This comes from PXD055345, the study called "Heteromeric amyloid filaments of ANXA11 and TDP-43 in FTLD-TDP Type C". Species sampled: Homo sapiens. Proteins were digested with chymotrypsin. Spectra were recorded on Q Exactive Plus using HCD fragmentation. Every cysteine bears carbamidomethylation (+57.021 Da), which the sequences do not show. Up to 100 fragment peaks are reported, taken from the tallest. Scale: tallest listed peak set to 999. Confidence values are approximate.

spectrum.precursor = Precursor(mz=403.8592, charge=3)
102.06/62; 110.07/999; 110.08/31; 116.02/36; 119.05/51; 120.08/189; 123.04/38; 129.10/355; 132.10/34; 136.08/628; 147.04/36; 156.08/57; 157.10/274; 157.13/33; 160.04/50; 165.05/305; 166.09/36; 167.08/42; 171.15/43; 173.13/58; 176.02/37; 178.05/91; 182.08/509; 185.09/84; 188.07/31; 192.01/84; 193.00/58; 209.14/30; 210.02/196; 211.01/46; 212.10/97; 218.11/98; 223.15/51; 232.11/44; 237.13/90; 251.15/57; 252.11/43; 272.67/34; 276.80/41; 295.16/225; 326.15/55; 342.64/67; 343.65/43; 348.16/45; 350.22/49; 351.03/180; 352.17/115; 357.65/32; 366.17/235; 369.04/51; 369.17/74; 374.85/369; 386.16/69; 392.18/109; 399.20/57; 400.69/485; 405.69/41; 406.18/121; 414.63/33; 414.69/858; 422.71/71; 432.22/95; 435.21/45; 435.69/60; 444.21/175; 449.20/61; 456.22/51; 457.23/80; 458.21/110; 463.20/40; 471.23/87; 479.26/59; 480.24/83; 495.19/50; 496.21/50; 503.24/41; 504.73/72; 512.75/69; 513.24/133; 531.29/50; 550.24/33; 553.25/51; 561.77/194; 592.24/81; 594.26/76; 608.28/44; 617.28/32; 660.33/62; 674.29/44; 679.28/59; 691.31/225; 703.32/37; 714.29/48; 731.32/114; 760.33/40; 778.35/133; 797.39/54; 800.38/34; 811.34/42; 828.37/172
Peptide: SPNNHEVHIY (99%)
Modifications: none
Precursor error: -1.4 ppm
Explained intensity: 43%
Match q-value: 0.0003
Protein: Actin-related protein 2/3 complex subunit 1A (ARPC1A, Q92747)
Residues whose order the peaks leave open: none
Fragment annotation: 102.06: immonium E, 110.07: immonium H, 136.08: immonium Y, 157.10: a2, 167.08: b2-H2O, 182.08: y1, 185.09: b2, 295.16: y2, 326.15: internal PNN, 350.22: internal VHI, 374.85: y9+++, 399.20: y6++, 432.22: y3, 449.20: b8-H2O++, 456.22: y7++, 458.21: b8++, 463.20: internal PNNH, 479.26: internal EVHI, 495.19: internal NNHE, 503.24: internal HEVH, 504.73: y8-NH3++, 513.24: y8++, 531.29: y4, 550.24: b5, 553.25: y9-NH3++, 561.77: y9++, 660.33: y5, 679.28: b6, 691.31: internal PNNHEV, 760.33: b7-H2O, 778.35: b7, 797.39: y6